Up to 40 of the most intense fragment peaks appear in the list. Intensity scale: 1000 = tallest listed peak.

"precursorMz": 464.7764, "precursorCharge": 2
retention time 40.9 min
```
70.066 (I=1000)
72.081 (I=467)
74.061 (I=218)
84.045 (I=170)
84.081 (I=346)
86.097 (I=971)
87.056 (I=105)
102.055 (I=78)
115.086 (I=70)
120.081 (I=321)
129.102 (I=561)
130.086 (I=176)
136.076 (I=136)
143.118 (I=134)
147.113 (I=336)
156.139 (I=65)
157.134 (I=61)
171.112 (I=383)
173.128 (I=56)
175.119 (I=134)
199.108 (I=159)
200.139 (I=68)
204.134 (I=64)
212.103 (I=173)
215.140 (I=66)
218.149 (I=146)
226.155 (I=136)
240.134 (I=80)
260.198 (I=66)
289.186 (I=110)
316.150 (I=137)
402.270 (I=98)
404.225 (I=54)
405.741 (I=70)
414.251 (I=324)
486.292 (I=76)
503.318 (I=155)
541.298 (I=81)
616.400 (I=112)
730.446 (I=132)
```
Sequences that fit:
#1 TPNLTLAAK | confident
Mods: none
Molecular formula: C41H73N11O13
Calculated monoisotopic mass: 927.5389 Da
Mass error: -0.7 ppm
Cleavages seen: 8 of 8
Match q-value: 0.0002
Measured neutral mass: 927.538 Da
Peak labels: 70.066 is immonium P; 74.061 is a1; 84.081 is immonium K-17; 86.097 is immonium L/I; 87.056 is immonium N; 129.102 is y1-18; 130.086 is y1-17; 147.113 is y1; 171.112 is a2; 199.108 is b2; 200.139 is y2-18; 212.103 is int(PN); 215.140 is int(LT); 218.149 is y2; 289.186 is y3; 402.270 is y4; 405.741 is y8-17^2; 414.251 is y8^2; 486.292 is y5-17; 503.318 is y5; 616.400 is y6; 730.446 is y7

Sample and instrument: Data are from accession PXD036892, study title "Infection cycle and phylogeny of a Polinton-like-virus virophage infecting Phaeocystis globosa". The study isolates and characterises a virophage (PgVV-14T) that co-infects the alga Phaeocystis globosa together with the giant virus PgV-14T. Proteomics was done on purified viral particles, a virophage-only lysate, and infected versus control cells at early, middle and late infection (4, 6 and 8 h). Conditions of this sample: method: Q Exactive HF. Digested with trypsin. The technique used to fragment the peptides was HCD.